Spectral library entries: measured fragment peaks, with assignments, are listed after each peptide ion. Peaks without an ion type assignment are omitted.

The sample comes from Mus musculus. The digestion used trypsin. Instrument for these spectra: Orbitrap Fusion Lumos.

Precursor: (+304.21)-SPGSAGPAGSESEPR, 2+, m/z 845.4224
175.118	241	y(1)+
254.161	64	y(2)-H2O+
255.144	194	y(2)-NH3+
272.171	999	y(2)+
305.214	162	intact tag
313.147	43	int(PGSA)
364.250	233	a(1)+
392.245	941	b(1)+
488.244	161	y(4)+
546.320	83	b(3)+
633.349	95	b(4)+
704.390	125	b(5)+
761.339	71	y(7)+
761.410	90	b(6)+
929.426	60	y(9)+
986.453	131	y(10)+
1057.484	69	y(11)+
1281.582	89	y(14)-NH3+
1298.585	287	y(14)+
1515.699	84	b(14)+
Confidence: confident